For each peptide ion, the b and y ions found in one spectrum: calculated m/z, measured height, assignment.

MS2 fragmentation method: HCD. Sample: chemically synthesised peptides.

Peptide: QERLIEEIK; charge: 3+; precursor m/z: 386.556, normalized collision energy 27
518.282	1000 <y4>
260.197	907 <y2>
147.113	815 <y1>
515.301	296 <y8(2+)>
527.294	204 <b4>
389.239	185 <y3>
631.366	130 <y5>
450.779	111 <y7(2+)>
506.277	111 <b8(2+)>
414.210	56 <b3>
898.463	56 <b7>
264.150	37 <b4(2+)>
449.735	37 <b7(2+)>
640.378	37 <b5>
769.420	37 <b6>
316.187	19 <y5(2+)>

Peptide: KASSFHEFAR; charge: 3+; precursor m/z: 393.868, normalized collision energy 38
522.267	1000 <y4>
393.224	580 <y3>
659.326	570 <y5>
330.167	560 <y5(2+)>
175.119	430 <y1>
806.394	150 <y6>
246.156	140 <y2>
893.426	100 <y7>
403.701	70 <y6(2+)>
490.733	60 <y8(2+)>
447.217	50 <y7(2+)>
503.243	30 <b9(2+)>
521.272	30 <b5>
980.458	30 <y8>
200.139	20 <b2>
287.171	10 <b3>

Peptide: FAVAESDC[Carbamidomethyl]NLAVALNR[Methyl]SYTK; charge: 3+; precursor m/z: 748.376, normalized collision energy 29
963.473	1000 <y17(2+)>
863.433	520 <y15(2+)>
219.113	500 <b2>
927.954	500 <y16(2+)>
1013.007	350 <y18(2+)>
318.181	190 <b3>
966.537	120 <y8>
762.404	110 <y13(2+)>
819.917	110 <y14(2+)>
1065.605	80 <y9>
1136.642	80 <y10>
1048.526	60 <y19(2+)>
389.218	50 <b4>
895.500	50 <y7>
782.416	40 <y6>
248.160	20 <y2>
682.388	20 <y12(2+)>
518.261	10 <b5>
568.825	10 <y10(2+)>
625.367	10 <y11(2+)>
994.393	10 <b9>
1249.726	10 <y11>

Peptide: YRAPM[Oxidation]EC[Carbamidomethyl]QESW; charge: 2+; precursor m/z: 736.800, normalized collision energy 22
634.755	1000 <b10(2+)>
292.129	880 <y2>
1181.471	780 <b9>
591.239	570 <b9(2+)>
205.097	440 <y1>
1268.503	420 <b10>
1052.429	320 <b8>
320.172	280 <b2>
764.340	240 <b6>
924.370	230 <b7>
1153.429	230 <y9>
391.209	170 <b3>
526.718	150 <b8(2+)>
1082.392	110 <y8>
421.172	100 <y3>
709.261	90 <y5>
549.230	80 <y4>
838.304	50 <y6>
462.689	20 <b7(2+)>
488.262	10 <b4>
655.269	10 <y10(2+)>

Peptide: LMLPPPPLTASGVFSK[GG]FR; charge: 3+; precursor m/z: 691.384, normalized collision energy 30
857.967	1000 <y15(2+)>
809.441	500 <y14(2+)>
245.132	480 <b2>
760.915	450 <y13(2+)>
798.426	220 <y5>
651.357	150 <y4>
399.716	90 <y5(2+)>
358.216	70 <b3>
954.516	50 <y7>
322.187	40 <y2>
564.325	40 <y3>
1041.548	40 <y8>
712.388	30 <y12(2+)>
914.509	30 <y16(2+)>
1520.822	30 <y13>
175.119	20 <y1>
897.494	20 <y6>
1112.585	20 <y9>
1423.769	20 <y12>
326.182	10 <y4(2+)>
449.251	10 <y6(2+)>
455.269	10 <b4>
521.277	10 <y8(2+)>
1213.632	10 <y10>
1617.875	10 <y14>

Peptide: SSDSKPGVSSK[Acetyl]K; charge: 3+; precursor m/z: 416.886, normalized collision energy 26
744.425	1000 <y7>
537.793	660 <y10(2+)>
581.309	490 <y11(2+)>
480.280	340 <y9(2+)>
491.282	260 <y4>
175.071	250 <b2>
372.716	150 <y7(2+)>
436.764	110 <y8(2+)>
147.113	90 <y1>
159.113	80 <y2(2+)>
404.250	80 <y3>
647.372	80 <y6>
317.218	50 <y2>
246.145	20 <y4(2+)>
659.299	20 <b7>
290.098	10 <b3>

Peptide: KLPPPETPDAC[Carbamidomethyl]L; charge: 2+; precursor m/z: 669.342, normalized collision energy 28
292.133	1000 <y2>
1096.498	1000 <y10>
1046.552	724 <b10>
603.795	684 <b11(2+)>
242.186	653 <b2>
575.249	429 <y5>
999.445	378 <y9>
763.435	337 <b7>
523.779	306 <b10(2+)>
902.392	204 <y8>
132.102	184 <y1>
339.239	174 <b3>
975.515	163 <b9>
1206.582	153 <b11>
676.297	122 <y6>
662.387	102 <b6>
363.170	92 <y3>
436.292	82 <b4>
488.261	41 <b9(2+)>
533.345	10 <b5>

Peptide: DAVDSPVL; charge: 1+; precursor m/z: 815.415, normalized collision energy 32
328.223	1000 <y3>
187.071	190 <b2>
286.140	160 <b3>
415.255	150 <y4>
401.167	140 <b4>
488.199	120 <b5>
231.170	110 <y2>
585.251	110 <b6>
684.320	50 <b7>

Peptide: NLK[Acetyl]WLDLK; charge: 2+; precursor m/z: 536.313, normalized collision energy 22
844.493	1000 <y6>
674.387	640 <y5>
398.240	400 <b3>
228.134	370 <b2>
260.197	250 <y2>
479.292	210 <y7(2+)>
375.224	180 <y3>
488.308	130 <y4>
812.430	110 <b6>
422.750	100 <y6(2+)>
147.113	90 <y1>
584.319	90 <b4>
697.403	90 <b5>
925.514	50 <b7>
957.577	20 <y7>

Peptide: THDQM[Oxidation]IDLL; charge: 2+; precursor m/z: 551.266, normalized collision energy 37
629.235	1000 <b5>
857.346	780 <b7>
482.199	700 <b4>
239.114	400 <b2>
132.102	370 <y1>
315.121	310 <b5(2+)>
354.141	270 <b3>
245.186	190 <y2>
742.319	170 <b6>
970.430	40 <b8>
241.603	30 <b4(2+)>
371.663	20 <b6(2+)>